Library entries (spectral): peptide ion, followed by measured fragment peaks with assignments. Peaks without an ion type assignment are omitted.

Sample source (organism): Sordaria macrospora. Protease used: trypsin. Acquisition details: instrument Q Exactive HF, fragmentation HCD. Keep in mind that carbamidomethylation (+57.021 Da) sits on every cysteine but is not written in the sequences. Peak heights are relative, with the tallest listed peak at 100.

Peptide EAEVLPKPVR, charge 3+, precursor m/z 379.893
84.045=46 [E-H2O immonium]
84.082=18 [K-NH3 immonium]
86.097=96 [L/I immonium]
102.056=42 [a1]
173.093=16 [a2]
175.120=42 [y1]
183.077=24 [b2-H2O]
185.166=21 [int. VL-CO]
201.088=8 [b2]
201.124=32 [int. EV-CO]
213.161=5 [int. VL]
226.156=39 [int. PK]
229.119=22 [int. EV]
298.697=7 [y5++]
300.158=4 [int. AEV]
312.119=6 [b3-H2O]
354.218=4 [y3-NH3]
371.241=95 [y3]
499.333=23 [y4]
596.389=100 [y5]
709.475=8 [y6]
Conf.: 0.99